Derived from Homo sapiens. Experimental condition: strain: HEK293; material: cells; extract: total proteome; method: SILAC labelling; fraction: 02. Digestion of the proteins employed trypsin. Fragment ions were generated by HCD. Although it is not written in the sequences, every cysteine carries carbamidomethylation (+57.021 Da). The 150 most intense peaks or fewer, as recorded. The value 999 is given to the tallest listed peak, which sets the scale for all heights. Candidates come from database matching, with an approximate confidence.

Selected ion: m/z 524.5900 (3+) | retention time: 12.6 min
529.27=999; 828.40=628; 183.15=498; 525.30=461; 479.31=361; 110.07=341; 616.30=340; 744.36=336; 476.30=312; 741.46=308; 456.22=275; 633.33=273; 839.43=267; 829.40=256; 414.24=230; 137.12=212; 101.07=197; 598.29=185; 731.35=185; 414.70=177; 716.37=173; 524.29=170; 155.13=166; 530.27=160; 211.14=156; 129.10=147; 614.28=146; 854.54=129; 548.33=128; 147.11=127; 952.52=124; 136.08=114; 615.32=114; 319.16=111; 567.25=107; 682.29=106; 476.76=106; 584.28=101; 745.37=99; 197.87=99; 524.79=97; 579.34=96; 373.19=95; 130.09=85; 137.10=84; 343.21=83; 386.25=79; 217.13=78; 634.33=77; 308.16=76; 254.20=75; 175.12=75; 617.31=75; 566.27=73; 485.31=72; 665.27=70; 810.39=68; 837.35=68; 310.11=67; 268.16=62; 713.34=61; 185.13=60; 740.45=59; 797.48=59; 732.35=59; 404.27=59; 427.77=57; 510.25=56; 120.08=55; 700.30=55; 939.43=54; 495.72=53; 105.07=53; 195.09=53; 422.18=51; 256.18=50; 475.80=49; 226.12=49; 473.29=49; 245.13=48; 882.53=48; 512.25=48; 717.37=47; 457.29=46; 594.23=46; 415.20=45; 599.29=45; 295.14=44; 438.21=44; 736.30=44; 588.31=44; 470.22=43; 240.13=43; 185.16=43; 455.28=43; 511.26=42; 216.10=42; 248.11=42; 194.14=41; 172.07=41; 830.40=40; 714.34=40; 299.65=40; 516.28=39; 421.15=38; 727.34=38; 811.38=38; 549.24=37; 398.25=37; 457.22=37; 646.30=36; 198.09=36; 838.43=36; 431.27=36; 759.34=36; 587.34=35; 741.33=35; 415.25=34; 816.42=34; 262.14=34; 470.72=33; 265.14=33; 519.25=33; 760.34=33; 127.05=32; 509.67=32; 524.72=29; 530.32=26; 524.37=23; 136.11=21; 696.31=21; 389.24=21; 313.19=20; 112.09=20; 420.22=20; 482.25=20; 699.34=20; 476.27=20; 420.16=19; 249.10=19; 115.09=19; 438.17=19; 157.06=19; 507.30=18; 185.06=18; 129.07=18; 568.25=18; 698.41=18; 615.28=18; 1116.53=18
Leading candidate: RVSADSQPFQHGDK, 0.99
Molecular formula: C66H102N22O23; Monoisotopic mass: 1570.7488 Da; Intensity explained: 50%; From protein: E3 ubiquitin-protein ligase MIB2 (MIB2, Q96AX9); Neutral mass: 1570.748 Da; Residues the ladder does not order: R1-V2
Marked peaks:
Q immonium: 101.07
H immonium: 110.07
R-NH3 immonium: 112.09
b2-NH3 2+: 120.08
y1-H2O: 129.10
y1-NH3: 130.09
y1: 147.11
HG internal: 195.09
SQ-H2O internal: 198.09
SQ internal: 216.10
PF-CO internal: 217.13
QP internal: 226.12
PF internal: 245.13
b2: 256.18
y2: 262.14
b5 2+: 265.14
b6-H2O 2+: 299.65
HGD internal: 310.11
y3: 319.16
b3: 343.21
QPF internal: 373.19
a4: 386.25
b4: 414.24
y7 2+: 414.70
y7 2+ isotope: 415.20
b4 isotope: 415.25
QHGD internal: 438.17
y4-H2O: 438.21
y4: 456.22
y4 isotope: 457.22
y8-NH3 2+: 470.22
y8-NH3 2+ isotope: 470.72
PFQH internal: 510.25
b5-H2O: 511.26
b5-NH3: 512.25
b5: 529.27
b5 isotope: 530.27
y5-H2O: 566.27
y5-NH3: 567.25
y5-NH3 isotope: 568.25
y5: 584.28
a6: 588.31
b6-H2O: 598.29
b6-H2O isotope: 599.29
b6: 616.30
b6 isotope: 617.31
PFQHGD internal: 682.29
a7: 716.37
a7 isotope: 717.37
b7-NH3: 727.34
y6: 731.35
y6 isotope: 732.35
b7: 744.36
b7 isotope: 745.37
y7-H2O: 810.39
y7-NH3: 811.38
y7: 828.40
y7 isotope: 829.40
y7 2nd isotope: 830.40
y8-NH3: 939.43
b10: 1116.53